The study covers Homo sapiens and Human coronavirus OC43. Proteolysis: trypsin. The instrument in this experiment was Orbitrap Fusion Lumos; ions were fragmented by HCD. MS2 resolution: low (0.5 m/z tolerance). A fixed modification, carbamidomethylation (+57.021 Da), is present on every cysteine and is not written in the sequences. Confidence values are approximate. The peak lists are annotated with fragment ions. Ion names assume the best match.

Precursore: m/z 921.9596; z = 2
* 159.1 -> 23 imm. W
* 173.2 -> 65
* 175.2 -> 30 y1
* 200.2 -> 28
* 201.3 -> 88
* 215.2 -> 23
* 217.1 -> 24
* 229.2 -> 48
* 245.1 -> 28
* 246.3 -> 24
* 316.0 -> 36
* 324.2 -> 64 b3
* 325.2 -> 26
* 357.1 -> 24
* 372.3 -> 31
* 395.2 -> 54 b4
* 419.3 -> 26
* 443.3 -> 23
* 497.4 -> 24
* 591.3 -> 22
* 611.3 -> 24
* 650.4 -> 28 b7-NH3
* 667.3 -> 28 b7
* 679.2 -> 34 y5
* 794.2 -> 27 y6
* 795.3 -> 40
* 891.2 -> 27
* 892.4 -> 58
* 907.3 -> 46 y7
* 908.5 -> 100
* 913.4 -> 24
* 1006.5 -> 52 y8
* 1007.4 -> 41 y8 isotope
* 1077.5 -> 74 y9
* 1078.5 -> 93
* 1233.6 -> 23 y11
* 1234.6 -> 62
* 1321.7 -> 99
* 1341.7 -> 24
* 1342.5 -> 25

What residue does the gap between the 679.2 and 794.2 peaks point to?
The spacing comes out at 115.0. That corresponds to aspartate (D), residue mass 115.0.

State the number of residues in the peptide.
Number of residues: 17.

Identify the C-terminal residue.
Arginine (R).

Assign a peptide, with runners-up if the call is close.
[-17.0265]-QLVAQSGVAVIDCSWAR [99%]

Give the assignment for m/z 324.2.
m/z 324.2 is assigned as b3, that is, the first 3 residues (QLV), charge 1+.